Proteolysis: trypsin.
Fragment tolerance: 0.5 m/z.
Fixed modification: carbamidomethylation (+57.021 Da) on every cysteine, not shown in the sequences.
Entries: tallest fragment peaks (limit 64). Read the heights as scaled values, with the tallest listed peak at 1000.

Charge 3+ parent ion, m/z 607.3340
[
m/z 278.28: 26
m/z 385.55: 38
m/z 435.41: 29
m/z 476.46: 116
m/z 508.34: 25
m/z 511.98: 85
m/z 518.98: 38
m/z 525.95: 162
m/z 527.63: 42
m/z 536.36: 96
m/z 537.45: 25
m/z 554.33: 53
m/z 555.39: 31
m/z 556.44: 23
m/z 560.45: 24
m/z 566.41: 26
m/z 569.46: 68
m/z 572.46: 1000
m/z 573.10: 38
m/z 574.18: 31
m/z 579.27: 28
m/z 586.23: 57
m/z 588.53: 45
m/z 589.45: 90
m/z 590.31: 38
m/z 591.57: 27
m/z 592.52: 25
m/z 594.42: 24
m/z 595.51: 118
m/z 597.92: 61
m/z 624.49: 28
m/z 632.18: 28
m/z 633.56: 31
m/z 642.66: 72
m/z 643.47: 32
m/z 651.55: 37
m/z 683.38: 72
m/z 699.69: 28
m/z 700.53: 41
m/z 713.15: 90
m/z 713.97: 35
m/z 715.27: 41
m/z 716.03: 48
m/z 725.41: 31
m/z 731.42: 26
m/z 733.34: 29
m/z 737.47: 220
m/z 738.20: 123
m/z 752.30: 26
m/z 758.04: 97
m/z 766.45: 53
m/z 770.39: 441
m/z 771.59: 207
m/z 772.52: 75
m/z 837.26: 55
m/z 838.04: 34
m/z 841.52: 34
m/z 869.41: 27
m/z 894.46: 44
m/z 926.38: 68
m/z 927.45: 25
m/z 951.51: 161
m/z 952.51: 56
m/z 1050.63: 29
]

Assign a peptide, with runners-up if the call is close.
VPLLLTEQGVSEYLMK [99%]

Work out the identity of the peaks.
770.39 y(6), 771.59 y(6) iso1, 525.95 b(10) 2+, 951.51 b(9), 476.46 b(9) 2+, 536.36 b(5), 683.38 y(5), 926.38 y(8), 952.51 b(9) iso1, 554.33 y(4), 766.45 b(7), 894.46 b(8), 1050.63 b(10), 869.41 y(7), 752.30 y(6)-H2O, 537.45 b(5) iso1, 927.45 y(8) iso1

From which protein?
CTP synthase (CGI_10026810, K1R0P8), residues 301 to 316; number of other genes with the same peptide: 1.